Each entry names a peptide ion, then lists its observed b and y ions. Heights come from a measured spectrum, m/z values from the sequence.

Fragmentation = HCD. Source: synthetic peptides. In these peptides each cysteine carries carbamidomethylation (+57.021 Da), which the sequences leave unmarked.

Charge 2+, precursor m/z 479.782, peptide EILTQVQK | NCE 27
147.113	280	y1
243.134	310	b2
275.171	130	y2
302.177	60	y5^2
356.218	20	b3
358.719	220	y6^2
374.240	190	y3
502.298	330	y4
585.324	40	b5
603.346	999	y5
716.430	959	y6
829.514	20	y7

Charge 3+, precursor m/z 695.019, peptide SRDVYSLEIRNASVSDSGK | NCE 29
147.113	130	y1
204.134	150	y2
244.140	20	b2
291.166	529	y3
359.167	20	b3
406.193	40	y4
493.225	90	y5
567.299	460	y11^2
610.325	50	b10^2
621.299	10	b5
679.326	50	y7
688.362	20	y13^2
746.381	90	b13^2
795.915	140	b14^2
813.410	70	y15^2
821.415	40	b7
839.431	110	b15^2
862.944	60	y16^2
864.406	20	y9
896.945	999	b16^2
920.458	90	y17^2
940.461	160	b17^2
950.458	260	b8
968.972	270	b18^2

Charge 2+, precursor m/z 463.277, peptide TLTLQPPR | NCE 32
175.119	100	y1
215.139	350	b2
272.172	30	y2
316.187	90	b3
369.224	549	y3
497.283	280	y4
610.367	220	y5
711.415	999	y6
824.499	10	y7

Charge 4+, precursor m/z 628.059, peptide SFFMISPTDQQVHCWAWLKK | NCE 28
147.113	80	y1
235.108	529	b2
275.208	60	y2
382.176	410	b3
388.292	40	y3
496.263	10	y7^2
513.217	180	b4
564.792	60	y8^2
567.284	20	y13^3
574.371	50	y4
599.635	999	y14^3
614.326	60	y9^2
626.301	90	b5
628.646	569	y15^3
645.408	20	y5
666.340	20	y16^3
678.356	40	y10^2
710.020	20	y17^3
742.385	100	y11^2
759.043	30	y18^3
799.898	260	y12^2
831.488	40	y6
850.422	300	y13^2
898.949	939	y14^2
942.465	739	y15^2
991.518	60	y7
999.007	410	y16^2
1064.527	30	y17^2
1128.577	50	y8
1227.646	20	y9

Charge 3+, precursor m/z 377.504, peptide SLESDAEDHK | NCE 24
147.113	272	y1
201.123	772	b2
284.172	636	y2
300.143	500	y5^2
330.166	91	b3
357.656	363	y6^2
399.199	500	y3
401.172	818	y7^2
465.694	999	y8^2
522.236	227	y9^2
528.241	590	y4
532.225	45	b5
599.278	681	y5
714.305	590	y6
801.337	500	y7
930.380	45	y8

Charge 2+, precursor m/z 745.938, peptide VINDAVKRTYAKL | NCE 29
213.160	230	b2
260.197	220	y2
327.203	110	b3
331.234	80	y3
442.230	150	b4
494.297	30	y4
513.267	70	b5
525.327	100	y9^2
580.825	20	b10^2
582.840	50	y10^2
595.345	30	y5
612.335	20	b6
616.343	80	b11^2
639.862	460	y11^2
680.391	999	b12^2
696.404	200	y12^2
751.446	110	y6
879.541	140	y7
896.531	30	b8
978.609	110	y8
997.579	20	b9
1049.647	110	y9
1160.642	70	b10
1164.674	70	y10
1231.679	110	b11
1278.716	200	y11

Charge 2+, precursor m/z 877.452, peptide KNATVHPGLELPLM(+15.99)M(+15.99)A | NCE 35
237.090	589	y2
243.145	50	b2
314.182	80	b3
384.126	769	y3
403.219	50	b8^2
415.230	40	b4
459.761	40	b9^2
497.210	60	y4
514.298	180	b5
524.283	310	b10^2
580.825	250	b11^2
594.263	699	y5
629.351	230	b12^2
651.357	999	b6
685.893	120	b13^2
707.347	70	y6
748.410	60	b7
759.411	50	b14^2
805.432	90	b8
918.516	140	b9
1047.558	400	b10
1103.547	50	y10
1160.642	480	b11
1257.695	50	b12
1370.779	80	b13